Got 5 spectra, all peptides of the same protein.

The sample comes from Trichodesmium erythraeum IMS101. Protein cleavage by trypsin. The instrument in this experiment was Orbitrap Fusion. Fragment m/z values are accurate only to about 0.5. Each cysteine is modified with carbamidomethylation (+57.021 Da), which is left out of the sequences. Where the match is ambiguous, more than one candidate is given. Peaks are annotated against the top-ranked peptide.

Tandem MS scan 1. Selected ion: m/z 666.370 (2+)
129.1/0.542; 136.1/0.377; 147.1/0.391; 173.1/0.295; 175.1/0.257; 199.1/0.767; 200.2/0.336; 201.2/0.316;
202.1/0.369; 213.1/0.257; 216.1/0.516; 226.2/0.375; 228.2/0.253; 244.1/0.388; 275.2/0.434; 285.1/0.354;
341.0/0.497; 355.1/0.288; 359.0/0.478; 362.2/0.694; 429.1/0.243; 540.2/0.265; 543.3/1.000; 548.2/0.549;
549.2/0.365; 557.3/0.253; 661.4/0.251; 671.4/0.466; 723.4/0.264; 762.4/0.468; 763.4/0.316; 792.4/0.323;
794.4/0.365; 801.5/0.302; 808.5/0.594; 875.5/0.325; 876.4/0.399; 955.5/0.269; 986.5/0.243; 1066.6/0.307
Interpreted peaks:
147.1	y1
275.2	y2
362.2	y3
548.2	y4
661.4	y5
762.4	y6
875.5	y7
671.4	b6
129.1	y1-H2O
986.5	y8-NH3
557.3	y9-H2O 2+
173.1	a2
429.1	a4 or y7-H2O 2+
Suggested sequence: ISQQLTLWSQK, 99%

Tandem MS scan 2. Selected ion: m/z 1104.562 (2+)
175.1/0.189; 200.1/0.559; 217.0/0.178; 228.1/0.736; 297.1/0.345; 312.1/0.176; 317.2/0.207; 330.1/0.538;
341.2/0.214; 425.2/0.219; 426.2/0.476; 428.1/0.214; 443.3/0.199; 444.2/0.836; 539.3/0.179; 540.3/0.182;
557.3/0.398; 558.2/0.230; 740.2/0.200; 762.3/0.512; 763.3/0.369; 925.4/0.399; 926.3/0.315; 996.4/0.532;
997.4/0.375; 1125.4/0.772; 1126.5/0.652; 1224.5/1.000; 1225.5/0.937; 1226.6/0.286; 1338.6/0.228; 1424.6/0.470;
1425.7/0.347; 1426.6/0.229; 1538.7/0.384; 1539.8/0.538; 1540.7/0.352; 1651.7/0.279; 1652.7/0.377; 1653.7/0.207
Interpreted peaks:
175.1	y1
317.2	y3
762.3	y7
925.4	y8
996.4	y9
1125.4	y10
1224.5	y11
1424.6	y13
1538.7	y14
1651.7	y15
228.1	b2
444.2	b4
557.3	b5
428.1	y4-H2O
297.1	b3-H2O
426.2	b4-H2O
539.3	b5-H2O
540.3	b5-NH3
200.1	a2
997.4	y9 isotope
1126.5	y10 isotope
1225.5	y11 isotope
1425.7	y13 isotope
Suggested sequence: NISELINSIVEAYSQTEAAR, 99%

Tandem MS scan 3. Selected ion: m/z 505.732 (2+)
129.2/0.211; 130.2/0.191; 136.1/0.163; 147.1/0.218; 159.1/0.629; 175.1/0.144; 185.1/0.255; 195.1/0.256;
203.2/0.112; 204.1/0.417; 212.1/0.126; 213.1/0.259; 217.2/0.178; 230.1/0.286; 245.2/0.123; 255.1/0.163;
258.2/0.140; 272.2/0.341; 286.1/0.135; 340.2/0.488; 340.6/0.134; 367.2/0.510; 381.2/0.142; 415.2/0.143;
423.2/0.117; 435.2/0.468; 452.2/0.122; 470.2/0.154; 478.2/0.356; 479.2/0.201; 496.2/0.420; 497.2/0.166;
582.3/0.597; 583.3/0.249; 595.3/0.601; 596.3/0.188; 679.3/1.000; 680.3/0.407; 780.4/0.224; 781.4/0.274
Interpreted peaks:
147.1	y1
204.1	y2
367.2	y3
496.2	y4
595.3	y5
781.4	y6
230.1	b2
212.1	b2-H2O
213.1	b2-NH3
136.1	imm. Y
159.1	imm. W
596.3	y5 isotope
Suggested sequence: DNWVEYGK, 99%

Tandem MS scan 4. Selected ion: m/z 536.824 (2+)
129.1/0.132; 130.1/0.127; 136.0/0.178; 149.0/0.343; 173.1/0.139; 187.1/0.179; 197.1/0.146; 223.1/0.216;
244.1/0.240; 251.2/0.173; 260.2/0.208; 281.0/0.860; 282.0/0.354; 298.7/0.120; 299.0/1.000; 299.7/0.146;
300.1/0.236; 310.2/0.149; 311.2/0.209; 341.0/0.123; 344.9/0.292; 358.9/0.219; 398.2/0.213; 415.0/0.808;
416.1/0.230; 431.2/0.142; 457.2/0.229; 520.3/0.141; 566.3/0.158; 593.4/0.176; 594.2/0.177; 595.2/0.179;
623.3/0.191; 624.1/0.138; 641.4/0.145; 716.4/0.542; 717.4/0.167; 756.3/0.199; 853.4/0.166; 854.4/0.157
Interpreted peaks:
260.2	y2
520.3	y4
310.2	y5 2+
716.4	y6
358.9	y6 2+
187.1	b2
244.1	b3
129.1	y1-H2O
717.4	y6 isotope
Suggested sequence: ADGLPVLFIK, 99%

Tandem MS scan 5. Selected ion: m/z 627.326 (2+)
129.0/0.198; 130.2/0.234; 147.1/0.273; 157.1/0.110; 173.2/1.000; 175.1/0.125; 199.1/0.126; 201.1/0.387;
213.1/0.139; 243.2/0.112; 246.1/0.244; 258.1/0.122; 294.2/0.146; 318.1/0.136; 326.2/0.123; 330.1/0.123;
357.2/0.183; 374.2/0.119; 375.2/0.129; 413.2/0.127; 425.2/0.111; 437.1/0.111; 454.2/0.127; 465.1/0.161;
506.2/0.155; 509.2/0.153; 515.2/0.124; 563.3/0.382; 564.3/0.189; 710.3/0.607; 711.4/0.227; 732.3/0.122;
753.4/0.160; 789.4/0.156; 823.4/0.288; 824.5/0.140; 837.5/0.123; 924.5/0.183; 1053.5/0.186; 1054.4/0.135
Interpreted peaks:
147.1	y1
246.1	y2
375.2	y3
506.2	y4
563.3	y5
710.3	y6
823.4	y7
924.5	y8
1053.5	y9
201.1	b2
330.1	b3
129.0	y1-H2O
357.2	y3-H2O
413.2	b4-H2O
173.2	a2
564.3	y5 isotope
711.4	y6 isotope
824.5	y7 isotope
1054.4	y9 isotope
Suggested sequence: SLETIFGMEVK, 99%

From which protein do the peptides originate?
UPF0182 protein Tery_4385 (Tery_4385, Q10WK0).

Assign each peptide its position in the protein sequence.
ADGLPVLFIK (435-444), ISQQLTLWSQK (780-790), SLETIFGMEVK (846-856), NISELINSIVEAYSQTEAAR (871-890), DNWVEYGK (893-900).

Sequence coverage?
Sequence coverage is 7% (60 of 919 residues).